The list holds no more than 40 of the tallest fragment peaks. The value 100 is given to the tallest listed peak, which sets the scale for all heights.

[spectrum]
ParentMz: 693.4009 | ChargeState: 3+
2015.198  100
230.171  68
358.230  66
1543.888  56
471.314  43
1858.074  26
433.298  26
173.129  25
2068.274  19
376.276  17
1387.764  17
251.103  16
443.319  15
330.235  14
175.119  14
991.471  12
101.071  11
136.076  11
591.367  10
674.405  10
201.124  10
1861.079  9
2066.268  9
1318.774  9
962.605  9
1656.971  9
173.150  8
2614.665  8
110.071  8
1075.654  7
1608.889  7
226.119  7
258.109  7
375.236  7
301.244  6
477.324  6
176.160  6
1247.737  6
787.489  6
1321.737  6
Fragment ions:
101.071 imm Q
230.171 tag ion
330.235 a1
358.230 b1
376.276 y1
433.298 y2
443.319 a2
471.314 b2
1075.654 y6-CH4SO
1247.737 y8-CH4SO
1318.774 y9-CH4SO
1543.888 y11-CH4SO
1656.971 y12-CH4SO
Interpretation: (tmt)-QIPQATASM(ox)K(tmt)DGK(tmt) (fairly confident)
Modifications: a TMT 6/10/11-plex tag on the N-terminus, oxidation on M9, a TMT 6/10/11-plex tag on K10 and a TMT 6/10/11-plex tag on K13
Molecular formula: C81[13C]12H159N20[15N]3O27S
Calculated monoisotopic mass: 2077.1810 Da
Bonds covered: 4 of 12
Species: Homo sapiens
Observed mass: 2077.181 Da
Order not fixed by the main ion series: P3-D11

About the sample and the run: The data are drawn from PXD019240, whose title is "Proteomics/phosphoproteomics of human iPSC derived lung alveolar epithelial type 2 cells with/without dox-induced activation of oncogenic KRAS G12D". The origin of the sample is Homo sapiens. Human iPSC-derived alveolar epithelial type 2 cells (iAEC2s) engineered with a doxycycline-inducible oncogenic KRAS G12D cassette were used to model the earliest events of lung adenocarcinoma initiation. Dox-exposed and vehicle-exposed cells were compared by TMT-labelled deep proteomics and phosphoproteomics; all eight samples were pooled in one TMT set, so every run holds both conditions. Protease for the digest: trypsin. Analysis was carried out on Q Exactive HF-X. The software merged each recognised isotope cluster into one peak at charge 1.